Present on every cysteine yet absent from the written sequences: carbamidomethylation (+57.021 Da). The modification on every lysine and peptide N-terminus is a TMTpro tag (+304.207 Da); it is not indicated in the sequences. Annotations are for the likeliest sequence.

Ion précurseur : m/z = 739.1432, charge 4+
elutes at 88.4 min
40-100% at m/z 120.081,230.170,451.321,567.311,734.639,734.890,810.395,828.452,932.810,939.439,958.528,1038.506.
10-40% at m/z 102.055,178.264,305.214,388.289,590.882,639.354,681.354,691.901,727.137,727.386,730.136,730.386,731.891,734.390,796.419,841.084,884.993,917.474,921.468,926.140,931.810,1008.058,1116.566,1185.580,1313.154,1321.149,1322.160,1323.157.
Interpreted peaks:
m/z 102.055: imm(E)
m/z 120.081: imm(F)
m/z 305.214: cleaved tag
m/z 451.321: y1
m/z 567.311: b2
m/z 590.882: y5-17^2
m/z 639.354: y11^3
m/z 681.354: b4
m/z 734.639: p-18^4
m/z 734.890: p-17^4
m/z 796.419: y16^3
m/z 810.395: b5
m/z 828.452: y9^2
m/z 884.993: y10^2
m/z 939.439: b6
m/z 958.528: y11^2
m/z 1008.058: y12^2
m/z 1038.506: b7
m/z 1185.580: b8
Likeliest peptide: FDGGEEVFLSGEFNSLKK with a calcium ion in place of two protons (+37.947 Da); the site is not settled
Match confidence: 40%
Measured neutral mass: 2952.544 Da

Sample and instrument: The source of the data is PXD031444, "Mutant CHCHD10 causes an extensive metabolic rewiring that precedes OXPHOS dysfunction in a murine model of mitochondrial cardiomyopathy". The biological material was derived from Mus musculus. Sample conditions: material: heart. Protein digestion was performed with trypsin. The mass spectrometer used was Orbitrap Fusion Lumos, with HCD as the fragmentation method.